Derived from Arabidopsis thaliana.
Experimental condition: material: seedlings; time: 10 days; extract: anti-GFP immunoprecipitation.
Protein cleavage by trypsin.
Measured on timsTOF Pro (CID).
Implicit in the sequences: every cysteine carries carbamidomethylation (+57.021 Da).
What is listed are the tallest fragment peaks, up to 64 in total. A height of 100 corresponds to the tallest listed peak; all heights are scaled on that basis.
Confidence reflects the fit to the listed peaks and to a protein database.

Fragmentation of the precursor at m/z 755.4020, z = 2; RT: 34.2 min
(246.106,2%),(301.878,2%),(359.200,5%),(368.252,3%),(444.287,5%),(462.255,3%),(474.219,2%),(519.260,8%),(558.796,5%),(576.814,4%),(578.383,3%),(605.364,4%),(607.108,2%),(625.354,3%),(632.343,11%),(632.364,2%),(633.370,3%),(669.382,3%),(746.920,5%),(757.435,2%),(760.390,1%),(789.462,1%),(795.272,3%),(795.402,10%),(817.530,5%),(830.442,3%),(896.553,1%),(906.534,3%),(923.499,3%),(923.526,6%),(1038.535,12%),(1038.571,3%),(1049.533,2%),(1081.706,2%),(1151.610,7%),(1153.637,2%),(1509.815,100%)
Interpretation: SSAIIDKYIGESAR, probability 99%
Modified residues: none
Precursor mass error: +4.0 ppm
Backbone bonds with an ion: 7 of 13
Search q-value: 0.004
Cleavage: one end was not made by the enzyme
Order taken from the database: S1-A3, G10-R14
Labelled peaks:
mz,ion
246.11,b(3)
359.20,b(4)
462.26,y(8)++
519.26,y(5)
632.34,y(6)
795.40,y(7)
923.50,y(8)
1038.54,y(9)
1151.61,y(10)